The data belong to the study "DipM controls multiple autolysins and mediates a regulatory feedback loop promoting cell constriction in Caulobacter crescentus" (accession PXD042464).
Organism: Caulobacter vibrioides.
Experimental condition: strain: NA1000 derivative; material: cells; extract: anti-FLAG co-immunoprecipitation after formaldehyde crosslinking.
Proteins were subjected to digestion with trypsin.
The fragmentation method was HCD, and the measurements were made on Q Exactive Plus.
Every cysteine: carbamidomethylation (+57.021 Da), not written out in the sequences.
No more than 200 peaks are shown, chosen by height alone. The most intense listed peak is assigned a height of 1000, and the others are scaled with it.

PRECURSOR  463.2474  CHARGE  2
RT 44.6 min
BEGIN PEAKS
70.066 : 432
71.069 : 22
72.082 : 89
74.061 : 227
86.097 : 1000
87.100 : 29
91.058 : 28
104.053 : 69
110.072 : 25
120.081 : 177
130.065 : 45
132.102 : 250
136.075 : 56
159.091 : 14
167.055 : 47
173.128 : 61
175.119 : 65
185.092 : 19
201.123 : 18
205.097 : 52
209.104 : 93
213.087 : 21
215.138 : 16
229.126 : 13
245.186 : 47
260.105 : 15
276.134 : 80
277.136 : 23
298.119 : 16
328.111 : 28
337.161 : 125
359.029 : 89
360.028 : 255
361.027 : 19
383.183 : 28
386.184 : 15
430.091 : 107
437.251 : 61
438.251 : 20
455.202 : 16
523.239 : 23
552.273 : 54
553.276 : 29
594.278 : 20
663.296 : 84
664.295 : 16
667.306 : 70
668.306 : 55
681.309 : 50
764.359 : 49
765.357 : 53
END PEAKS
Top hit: AHQWASLL 0.99
PTMs: none
Precursor error: -1.6 ppm
Explained intensity: 43%
Bonds covered: 6 of 7
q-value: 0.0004
From protein: Uncharacterized protein (CCNA_00375, A0A0H3C6P2)
Taxon: Caulobacter vibrioides
Measured neutral mass: 924.480 Da
Specificity: one end was not made by the enzyme
Order not shown by the fragments: A1-H2
Labelled peaks:
m/z 86.097: immonium L/I
m/z 87.100: immonium L/I isotope
m/z 110.072: immonium H
m/z 132.102: y1
m/z 159.091: immonium W
m/z 173.128: int(SL-CO)
m/z 201.123: int(SL)
m/z 209.104: b2
m/z 245.186: y2
m/z 337.161: b3
m/z 386.184: int(QWA)
m/z 523.239: b4
m/z 594.278: b5
m/z 663.296: b6-H2O
m/z 664.295: b6-H2O isotope
m/z 681.309: b6